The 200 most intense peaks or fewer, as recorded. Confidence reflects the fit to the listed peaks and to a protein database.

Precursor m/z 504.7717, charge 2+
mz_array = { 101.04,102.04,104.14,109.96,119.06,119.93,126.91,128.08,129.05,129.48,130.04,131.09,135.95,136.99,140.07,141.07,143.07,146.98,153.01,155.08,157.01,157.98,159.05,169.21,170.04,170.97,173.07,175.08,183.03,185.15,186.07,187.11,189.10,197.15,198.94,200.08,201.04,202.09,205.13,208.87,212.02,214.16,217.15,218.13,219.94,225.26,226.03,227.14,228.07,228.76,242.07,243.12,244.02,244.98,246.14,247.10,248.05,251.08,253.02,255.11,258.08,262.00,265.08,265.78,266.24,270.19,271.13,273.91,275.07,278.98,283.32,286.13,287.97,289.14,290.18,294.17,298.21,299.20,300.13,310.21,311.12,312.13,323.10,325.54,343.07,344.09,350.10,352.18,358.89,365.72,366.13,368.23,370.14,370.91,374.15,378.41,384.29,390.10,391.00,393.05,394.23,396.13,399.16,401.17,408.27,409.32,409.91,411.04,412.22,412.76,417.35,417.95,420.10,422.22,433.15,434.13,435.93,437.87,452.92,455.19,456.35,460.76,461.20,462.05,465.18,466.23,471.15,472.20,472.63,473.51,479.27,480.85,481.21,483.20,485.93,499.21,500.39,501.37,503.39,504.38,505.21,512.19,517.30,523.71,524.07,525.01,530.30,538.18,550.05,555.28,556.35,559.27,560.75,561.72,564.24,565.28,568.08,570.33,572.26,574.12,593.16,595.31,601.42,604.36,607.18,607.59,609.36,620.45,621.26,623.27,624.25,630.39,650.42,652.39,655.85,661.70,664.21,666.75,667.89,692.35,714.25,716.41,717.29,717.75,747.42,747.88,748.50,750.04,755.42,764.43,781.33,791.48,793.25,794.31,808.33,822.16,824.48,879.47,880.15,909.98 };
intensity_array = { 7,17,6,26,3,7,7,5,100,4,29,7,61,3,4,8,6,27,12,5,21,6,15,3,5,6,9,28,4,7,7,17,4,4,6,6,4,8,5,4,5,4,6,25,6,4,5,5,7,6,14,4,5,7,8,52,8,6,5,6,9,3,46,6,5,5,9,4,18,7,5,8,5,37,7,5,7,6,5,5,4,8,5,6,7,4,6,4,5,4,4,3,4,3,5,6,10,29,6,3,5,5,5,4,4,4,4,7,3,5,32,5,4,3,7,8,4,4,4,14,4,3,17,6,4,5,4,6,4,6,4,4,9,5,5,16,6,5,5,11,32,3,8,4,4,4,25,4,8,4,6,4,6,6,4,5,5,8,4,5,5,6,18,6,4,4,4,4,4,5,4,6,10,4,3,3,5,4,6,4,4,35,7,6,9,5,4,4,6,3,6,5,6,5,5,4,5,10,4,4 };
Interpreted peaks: 129.05 = y1-H2O; 135.95 = imm. Y; 265.08 = a2; 289.14 = y3; 716.41 = y7; 417.35 = y4; 390.10 = b3-H2O; 146.98 = y1; 530.30 = y5; 218.13 = y2; 275.07 = b2-H2O; 601.42 = y6; 102.04 = a1; 461.20 = b4-H2O; 879.47 = y8; 271.13 = y3-H2O; 717.29 = y7 13C; 462.05 = b4-H2O 13C; 391.00 = b3-H2O 13C
Plausible peptides:
1) EYDALKAAK	99%
PTMs: none
Elemental formula: C45H73N11O15
Calculated monoisotopic mass: 1007.5288 Da
Share of listed intensity explained: 31%
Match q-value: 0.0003
Taxon: Homo sapiens
Measured neutral mass: 1007.529 Da

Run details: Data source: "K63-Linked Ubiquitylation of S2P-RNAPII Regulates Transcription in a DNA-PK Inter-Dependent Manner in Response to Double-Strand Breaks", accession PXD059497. Sample from Homo sapiens. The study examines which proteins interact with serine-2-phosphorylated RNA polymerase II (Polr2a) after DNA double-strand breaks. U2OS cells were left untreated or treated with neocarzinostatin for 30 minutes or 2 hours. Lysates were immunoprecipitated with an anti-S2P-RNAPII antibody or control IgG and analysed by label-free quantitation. enzyme=trypsin. Recorded with HCD fragmentation (instrument: Orbitrap Fusion Lumos). Expect fragment mass errors of up to 0.5 m/z.